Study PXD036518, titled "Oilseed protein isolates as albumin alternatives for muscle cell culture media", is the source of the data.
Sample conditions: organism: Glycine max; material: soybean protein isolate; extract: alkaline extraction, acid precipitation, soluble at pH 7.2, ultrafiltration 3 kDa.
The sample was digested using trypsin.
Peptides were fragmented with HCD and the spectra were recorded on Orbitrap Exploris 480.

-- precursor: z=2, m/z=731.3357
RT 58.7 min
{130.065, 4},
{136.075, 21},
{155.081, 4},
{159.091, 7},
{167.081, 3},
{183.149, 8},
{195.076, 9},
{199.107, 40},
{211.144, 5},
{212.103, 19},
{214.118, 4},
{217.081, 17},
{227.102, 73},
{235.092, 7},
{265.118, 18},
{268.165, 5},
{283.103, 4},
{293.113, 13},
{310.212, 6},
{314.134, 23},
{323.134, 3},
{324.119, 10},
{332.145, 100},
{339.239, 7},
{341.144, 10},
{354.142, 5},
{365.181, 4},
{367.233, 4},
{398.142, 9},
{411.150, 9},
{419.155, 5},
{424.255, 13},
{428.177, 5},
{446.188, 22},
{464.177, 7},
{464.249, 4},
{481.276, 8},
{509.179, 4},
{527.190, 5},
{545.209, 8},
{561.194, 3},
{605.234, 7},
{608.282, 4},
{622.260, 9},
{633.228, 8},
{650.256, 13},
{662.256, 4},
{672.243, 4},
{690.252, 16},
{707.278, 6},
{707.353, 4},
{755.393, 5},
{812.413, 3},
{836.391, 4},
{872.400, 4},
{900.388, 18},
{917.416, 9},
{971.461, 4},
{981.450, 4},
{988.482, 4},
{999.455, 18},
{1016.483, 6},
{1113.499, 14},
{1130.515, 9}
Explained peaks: 235.092 is y2 +ES | 332.145 is y3 +P | 446.188 is y4 +N | 755.393 is y7 +PLV | 812.413 is y8 +G | 293.113 is b2 +YE | 464.177 is b4 +GN | 650.256 is b5 +W | 707.278 is b6 +G | 917.416 is b8 +PL | 1016.483 is b9 +V | 1130.515 is b10 +N | 217.081 is y2-H2O | 314.134 is y3-H2O | 428.177 is y4-H2O | 633.228 is b5-NH3 | 690.252 is b6-NH3 | 900.388 is b8-NH3 | 999.455 is b9-NH3 | 1113.499 is b10-NH3 | 265.118 is a2 | 622.260 is a5 | 988.482 is a9 | 155.081 is int. GP | 183.149 is int. PL-CO | 199.107 is int. PE-CO | 211.144 is int. PL | 212.103 is int. NP | 214.118 is int. VN | 227.102 is int. PE | 268.165 is int. GPL | 310.212 is int. PLV | 323.134 is int. NPE-H2O | 341.144 is int. NPE | 367.233 is int. GPLV | 424.255 is int. PLVN | 136.075 is Imm-Y | 159.091 is Imm-W
Potential peptides:
* YEGNWGPLVNPES, 99%
Share of listed intensity explained: 80%
Cleavages seen: 8 of 12
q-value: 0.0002
From protein: Glycinin G4 (GY4, P02858)
Protein positions: 541-553
Protein's organism: Glycine max
Precursor neutral mass: 1460.657 Da
Specificity: one end was not made by the enzyme
Order not fixed by the main ion series: Y1-E2, G3-N4, P7-L8, E12-S13